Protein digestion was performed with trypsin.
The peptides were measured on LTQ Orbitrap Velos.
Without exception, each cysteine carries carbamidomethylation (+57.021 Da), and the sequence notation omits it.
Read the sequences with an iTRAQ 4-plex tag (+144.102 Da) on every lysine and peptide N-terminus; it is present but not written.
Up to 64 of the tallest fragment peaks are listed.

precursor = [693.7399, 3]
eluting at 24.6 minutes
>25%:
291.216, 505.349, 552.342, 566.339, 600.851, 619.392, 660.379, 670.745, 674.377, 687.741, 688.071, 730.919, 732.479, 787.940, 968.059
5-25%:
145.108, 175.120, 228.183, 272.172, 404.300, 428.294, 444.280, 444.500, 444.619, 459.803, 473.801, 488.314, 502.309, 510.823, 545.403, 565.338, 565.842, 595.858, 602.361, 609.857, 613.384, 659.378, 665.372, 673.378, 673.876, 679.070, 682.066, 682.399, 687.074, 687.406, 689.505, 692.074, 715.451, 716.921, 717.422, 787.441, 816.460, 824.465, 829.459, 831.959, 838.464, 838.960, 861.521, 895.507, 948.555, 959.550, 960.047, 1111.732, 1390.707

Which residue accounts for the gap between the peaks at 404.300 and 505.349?
That is a gap of 101.049, so it matches threonine (T) (residue mass 101.048).

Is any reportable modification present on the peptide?
No.

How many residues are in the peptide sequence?
It contains 13 residues.

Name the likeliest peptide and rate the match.
KKPCGQSEINTLK [0.99]

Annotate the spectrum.
145.108,tag ion
291.216,y(1)
404.300,y(2)
473.801,b(4)²⁺
502.309,b(5)²⁺
505.349,y(3)
566.339,b(6)²⁺
600.851,b(7)-H2O²⁺
602.361,y(4)-NH3
609.857,b(7)²⁺
619.392,y(4)
665.372,b(8)-H2O²⁺
674.377,b(8)²⁺
687.741,prec-H2O³⁺
688.071,prec-NH3³⁺
689.505,b(2)
715.451,y(5)-NH3
730.919,b(9)²⁺
732.479,y(5)
787.940,b(10)²⁺
829.459,b(11)-H2O²⁺
831.959,y(12)²⁺
838.464,b(11)²⁺
838.960,b(11)²⁺ isotope
861.521,y(6)
948.555,y(7)
1390.707,y(11)

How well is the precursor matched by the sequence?
The m/z should be 693.7408 in theory, so the error is -1.3 ppm.

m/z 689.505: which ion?
At m/z 689.505: b(2), corresponding to the first 2 residues (KK), charge 1+.

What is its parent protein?
Proline-serine-threonine phosphatase-interacting protein 2 (PSTPIP2, Q9H939), residues 62 to 74.

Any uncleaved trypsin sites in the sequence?
Number missed: 1, directly after K1.